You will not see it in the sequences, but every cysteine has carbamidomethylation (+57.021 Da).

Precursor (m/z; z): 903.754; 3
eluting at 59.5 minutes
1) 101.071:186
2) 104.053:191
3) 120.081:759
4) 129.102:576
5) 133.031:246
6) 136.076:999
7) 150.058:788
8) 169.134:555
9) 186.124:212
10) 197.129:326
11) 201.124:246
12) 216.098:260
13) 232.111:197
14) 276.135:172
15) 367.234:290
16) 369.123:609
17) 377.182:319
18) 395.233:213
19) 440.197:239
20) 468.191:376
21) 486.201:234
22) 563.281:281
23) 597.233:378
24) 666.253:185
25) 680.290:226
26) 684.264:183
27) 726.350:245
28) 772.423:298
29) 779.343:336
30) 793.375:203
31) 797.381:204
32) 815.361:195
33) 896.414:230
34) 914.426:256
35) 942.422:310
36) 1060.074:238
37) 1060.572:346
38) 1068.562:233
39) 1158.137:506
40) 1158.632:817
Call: EPCVESLVSQYFQTVTDYGKDLM
Confidence: 90%
Formula: C119H181N27O41S2
Monoisotopic mass: 2708.2350 Da
Cleavages seen: 7 of 22
Source protein: Apolipoprotein A-II (APOA2, P02652)
Protein positions: 27-49
Neutral mass: 2708.240 Da
Termini: one end was not made by the enzyme
Order not shown by the fragments: E1-V4, E5-L7, S9-V15, T16-D17, G19-L22
Marked peaks:
150.06 y1 +M
563.28 y5
726.35 y6 +Y
942.42 y8 +TD
486.20 b4
815.36 b7 +ESL
914.43 b8 +V
369.12 b3-H2O
468.19 b4-H2O
597.23 b5-H2O
684.26 b6-H2O
896.41 b8-H2O
186.12 int(GK)
201.12 int(SL)
216.10 int(SQ)
276.14 int(FQ)
377.18 int(FQT)
101.07 Q immonium
104.05 M immonium
120.08 F immonium
136.08 Y immonium

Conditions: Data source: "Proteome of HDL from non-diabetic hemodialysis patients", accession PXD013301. Species: Homo sapiens. Enzyme: trypsin. Acquired on Q Exactive.